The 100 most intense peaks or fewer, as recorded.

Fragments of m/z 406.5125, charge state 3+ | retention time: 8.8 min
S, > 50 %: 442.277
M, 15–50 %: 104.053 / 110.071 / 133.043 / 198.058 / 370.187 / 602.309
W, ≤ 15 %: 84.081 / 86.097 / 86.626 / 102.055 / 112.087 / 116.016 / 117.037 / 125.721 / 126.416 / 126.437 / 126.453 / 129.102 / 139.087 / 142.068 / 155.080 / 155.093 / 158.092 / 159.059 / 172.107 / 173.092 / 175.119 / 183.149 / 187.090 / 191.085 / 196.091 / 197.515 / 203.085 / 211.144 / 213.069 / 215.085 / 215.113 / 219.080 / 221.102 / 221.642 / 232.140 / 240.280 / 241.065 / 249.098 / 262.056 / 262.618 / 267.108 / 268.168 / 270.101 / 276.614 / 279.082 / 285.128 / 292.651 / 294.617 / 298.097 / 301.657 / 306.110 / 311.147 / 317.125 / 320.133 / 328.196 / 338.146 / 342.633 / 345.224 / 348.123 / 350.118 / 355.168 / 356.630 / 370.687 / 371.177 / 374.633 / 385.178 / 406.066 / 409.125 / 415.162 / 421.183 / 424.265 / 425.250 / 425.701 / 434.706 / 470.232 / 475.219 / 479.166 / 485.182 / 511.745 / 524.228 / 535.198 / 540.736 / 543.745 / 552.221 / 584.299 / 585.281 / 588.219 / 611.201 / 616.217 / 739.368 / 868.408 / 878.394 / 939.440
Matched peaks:
  175.119 y1
  232.140 y2
  345.224 y3
  442.277 y4
  221.642 y4 2+
  602.309 y5
  301.657 y5 2+
  739.368 y6
  370.187 y6 2+
  868.408 y7
  434.706 y7 2+
  939.440 y8
  470.232 y8 2+
  543.745 y9 2+
  279.082 b2
  350.118 b3
  479.166 b4
  616.217 b5
  158.092 y1-NH3
  215.113 y2-NH3
  328.196 y3-NH3
  424.265 y4-H2O
  425.250 y4-NH3
  585.281 y5-NH3
  425.701 y7-H2O 2+
  511.745 y9-CH4SO 2+
  215.085 b2-CH4SO
  415.162 b4-CH4SO
  552.221 b5-CH4SO
  385.178 prec-CH4SO 3+
  183.149 int PL-CO
  191.085 int M(+15.99)A-CO
  211.144 int PL
  219.080 int M(+15.99)A
  249.098 int EH-H2O
  267.108 int EH
  270.101 int HC(+57.02)-CO
  298.097 int HC(+57.02)
  320.133 int AEH-H2O
  338.146 int AEH
  348.123 int M(+15.99)AE
  371.177 int C(+57.02)PL
  485.182 int M(+15.99)AEH
  86.097 immonium L/I
  102.055 immonium E
  104.053 immonium M
  110.071 immonium H
  112.087 immonium R-NH3
  133.043 immonium C(cam)
  370.687 y6 2+ iso1
Best candidate: MM(+15.99)AEHC(+57.02)PLGR
Estimated confidence: strong
Mods: oxidation on M2 and carbamidomethylation on C6 | Formula: C48H80N16O15S3 | Calculated monoisotopic mass: 1216.5151 Da | Backbone bonds with an ion: 9 of 9

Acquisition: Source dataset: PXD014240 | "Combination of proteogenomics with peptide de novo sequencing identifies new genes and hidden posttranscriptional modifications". Sampled organism(s): Sordaria macrospora. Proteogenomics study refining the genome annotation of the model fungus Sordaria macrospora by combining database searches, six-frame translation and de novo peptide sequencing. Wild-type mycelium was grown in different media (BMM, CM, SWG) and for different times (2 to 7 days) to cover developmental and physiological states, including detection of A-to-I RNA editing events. Digestion: trypsin.